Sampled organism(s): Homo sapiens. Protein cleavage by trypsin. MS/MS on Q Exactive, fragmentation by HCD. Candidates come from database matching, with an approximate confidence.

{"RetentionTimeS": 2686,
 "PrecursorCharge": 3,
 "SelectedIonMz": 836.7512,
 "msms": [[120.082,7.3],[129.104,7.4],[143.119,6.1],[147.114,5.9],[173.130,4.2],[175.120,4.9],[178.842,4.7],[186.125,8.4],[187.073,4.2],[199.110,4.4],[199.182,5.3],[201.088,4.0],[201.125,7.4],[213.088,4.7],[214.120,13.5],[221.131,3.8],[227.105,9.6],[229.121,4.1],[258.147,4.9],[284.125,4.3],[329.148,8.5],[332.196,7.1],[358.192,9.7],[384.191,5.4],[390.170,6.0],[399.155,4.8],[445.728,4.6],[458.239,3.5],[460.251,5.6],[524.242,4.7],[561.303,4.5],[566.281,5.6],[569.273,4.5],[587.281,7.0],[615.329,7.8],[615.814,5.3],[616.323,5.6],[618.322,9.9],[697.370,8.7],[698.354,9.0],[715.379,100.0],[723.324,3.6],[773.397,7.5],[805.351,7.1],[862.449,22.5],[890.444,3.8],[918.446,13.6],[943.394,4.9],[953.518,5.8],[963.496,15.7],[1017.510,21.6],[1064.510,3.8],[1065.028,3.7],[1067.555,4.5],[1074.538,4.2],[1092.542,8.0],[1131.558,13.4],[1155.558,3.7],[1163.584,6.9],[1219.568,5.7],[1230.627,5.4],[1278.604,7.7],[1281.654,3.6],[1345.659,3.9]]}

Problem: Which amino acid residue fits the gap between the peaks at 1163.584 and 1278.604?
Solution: A gap of 115.020 fits aspartate (D), residue mass 115.027.

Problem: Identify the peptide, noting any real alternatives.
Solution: {"GLSM[Oxidation]DRELVNVDAETFPGTQGQK": 0.99}

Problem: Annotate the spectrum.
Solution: 120.082 imm. F | 129.104 y1-H2O | 143.119 a2 | 147.114 y1 | 173.130 internal LS-CO | 186.125 internal VN-CO | 187.073 internal DA | 201.088 internal AE | 201.125 internal LS | 214.120 internal VN | 258.147 b3 | 329.148 internal NVD | 332.196 y3 | 358.192 y7²⁺ | 384.191 internal PGTQ | 460.251 y4 | 561.303 y5 | 566.281 b10²⁺ | 569.273 internal PGTQGQ | 615.814 b11²⁺ | 618.322 y6 | 697.370 y7-H2O | 698.354 y7-NH3 | 715.379 y7 | 805.351 b7 | 862.449 y8 | 890.444 a8 | 918.446 b8 | 953.518 b9-CH4SO | 963.496 y9 | 1017.510 b9 | 1067.555 b10-CH4SO | 1074.538 y10-H2O | 1092.542 y10 | 1131.558 b10 | 1163.584 y11 | 1230.627 b11 | 1278.604 y12 | 1281.654 b12-CH4SO | 1345.659 b12

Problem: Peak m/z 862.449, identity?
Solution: That peak, m/z 862.449, is y8: the last 8 residues (FPGTQGQK), charge 1+.

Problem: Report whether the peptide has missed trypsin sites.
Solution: The missed-cleavage count is 1, with no cut after R6.